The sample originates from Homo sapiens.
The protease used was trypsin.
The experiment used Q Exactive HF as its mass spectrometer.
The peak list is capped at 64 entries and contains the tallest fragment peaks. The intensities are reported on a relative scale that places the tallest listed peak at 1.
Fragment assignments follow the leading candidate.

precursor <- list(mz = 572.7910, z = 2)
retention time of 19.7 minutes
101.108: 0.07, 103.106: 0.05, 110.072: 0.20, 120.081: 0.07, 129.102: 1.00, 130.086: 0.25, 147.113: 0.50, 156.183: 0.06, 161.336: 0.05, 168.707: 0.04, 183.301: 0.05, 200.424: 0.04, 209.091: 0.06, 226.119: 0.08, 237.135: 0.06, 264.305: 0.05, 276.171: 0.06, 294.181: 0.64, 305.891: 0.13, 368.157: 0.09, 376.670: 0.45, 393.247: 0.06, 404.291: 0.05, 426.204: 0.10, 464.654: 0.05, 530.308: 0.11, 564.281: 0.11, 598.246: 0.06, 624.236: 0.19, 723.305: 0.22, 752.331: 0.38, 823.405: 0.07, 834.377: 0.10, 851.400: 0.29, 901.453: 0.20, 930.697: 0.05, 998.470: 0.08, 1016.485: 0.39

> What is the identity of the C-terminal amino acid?
Lysine (K)

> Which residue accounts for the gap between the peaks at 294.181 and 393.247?
The gap equals 99.066 and corresponds to valine (V), which has a residue mass of 99.068.

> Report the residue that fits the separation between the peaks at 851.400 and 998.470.
With a residue mass of 147.068, phenylalanine (F) matches the gap of 147.070.

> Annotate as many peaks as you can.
{"y1": 147.113, "y2": 294.181, "y3": 393.247, "y4": 530.308, "y7": 901.453, "y8": 1016.485, "b6": 752.331, "b6²⁺": 376.670, "b7": 851.400, "b7²⁺": 426.204, "b8": 998.470, "y1-H2O": 129.102, "y1-NH3": 130.086, "y2-H2O": 276.171, "b2-H2O": 226.119, "b5-NH3": 598.246, "b6-NH3²⁺": 368.157, "b7-NH3": 834.377, "a1": 101.108, "a7": 823.405, "p-NH3²⁺": 564.281, "int(HV)": 237.135, "imm H": 110.072, "imm F": 120.081}

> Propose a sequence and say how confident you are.
KDNEQHVFK 99%

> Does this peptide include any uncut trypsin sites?
1, located after K1.

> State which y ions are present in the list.
y1, y2, y3, y4, y7 and y8.